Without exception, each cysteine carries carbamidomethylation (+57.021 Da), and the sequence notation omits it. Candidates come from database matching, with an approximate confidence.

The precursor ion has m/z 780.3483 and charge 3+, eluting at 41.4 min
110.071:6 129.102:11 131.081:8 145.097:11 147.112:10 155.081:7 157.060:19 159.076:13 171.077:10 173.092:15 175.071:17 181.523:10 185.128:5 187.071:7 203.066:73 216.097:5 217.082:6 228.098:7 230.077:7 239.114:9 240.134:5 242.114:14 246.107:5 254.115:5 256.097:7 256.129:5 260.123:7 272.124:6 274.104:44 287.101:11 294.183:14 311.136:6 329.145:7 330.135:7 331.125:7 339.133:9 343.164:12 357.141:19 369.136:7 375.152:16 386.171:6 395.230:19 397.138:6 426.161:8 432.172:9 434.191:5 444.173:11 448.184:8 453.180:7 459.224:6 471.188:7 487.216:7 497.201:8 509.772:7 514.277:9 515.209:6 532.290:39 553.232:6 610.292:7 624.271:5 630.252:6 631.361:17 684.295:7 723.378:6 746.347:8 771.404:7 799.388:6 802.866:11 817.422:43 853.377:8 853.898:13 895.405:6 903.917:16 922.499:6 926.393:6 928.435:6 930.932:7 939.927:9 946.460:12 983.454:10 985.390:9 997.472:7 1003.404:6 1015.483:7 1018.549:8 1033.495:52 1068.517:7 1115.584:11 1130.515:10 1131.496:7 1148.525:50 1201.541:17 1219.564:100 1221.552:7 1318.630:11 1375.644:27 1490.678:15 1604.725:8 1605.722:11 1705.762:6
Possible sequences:
- SDATSATTNDGVADSEGEVHTFK - very strong
Formula: C95H147N27O42 | Precursor error: +1.4 ppm | Bond coverage: 19 of 22 | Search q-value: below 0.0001 | Source protein: Heat shock protein 75, putative (TGME49_292920, A0A125YFW3) | Protein positions: 142-164 | Observed mass: 2338.023 Da | Order not fixed by the main ion series: S1-D2, S5-A6, G17-E18
Labelled peaks: 147.112 y_1; 294.183 y_2; 395.230 y_3; 532.290 y_4; 631.361 y_5; 817.422 y_7; 946.460 y_8; 1033.495 y_9; 1148.525 y_10; 1219.564 y_11; 610.292 y_11^2; 1318.630 y_12; 1375.644 y_13; 1490.678 y_14; 1604.725 y_15; 802.866 y_15^2; 1705.762 y_16; 853.377 y_16^2; 903.917 y_17^2; 203.066 b_2; 274.104 b_3; 375.152 b_4; 129.102 y_1-18; 514.277 y_4-18; 1015.483 y_9-18; 1130.515 y_10-18; 1131.496 y_10-17; 1201.541 y_11-18; 895.405 y_17-17^2; 256.097 b_3-18; 357.141 b_4-18; 444.173 b_5-18; 515.209 b_6-18; 1003.404 b_11-18; 175.071 a_2; 246.107 a_3; 131.081 internal SA-28; 145.097 internal AT-28; 155.081 internal AT-18; 159.076 internal SA; 173.092 internal AT; 187.071 internal DA; 216.097 internal TN; 217.082 internal SE; 230.077 internal ND; 239.114 internal HT; 242.114 internal ATS-18; 260.123 internal ATS; 272.124 internal DGV; 287.101 internal NDG; 331.125 internal TND; 343.164 internal DGVA; 432.172 internal TTND; 110.071 H immonium; 1605.722 y_15 isotope

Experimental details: Sample organism: Toxoplasma gondii ME49. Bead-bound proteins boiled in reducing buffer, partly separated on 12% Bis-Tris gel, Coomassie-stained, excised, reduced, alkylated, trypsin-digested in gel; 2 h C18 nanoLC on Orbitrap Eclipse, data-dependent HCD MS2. Experimental condition: strain: ME49; extract: in-gel tryptic digest. Protease: trypsin. Measured on Orbitrap Eclipse.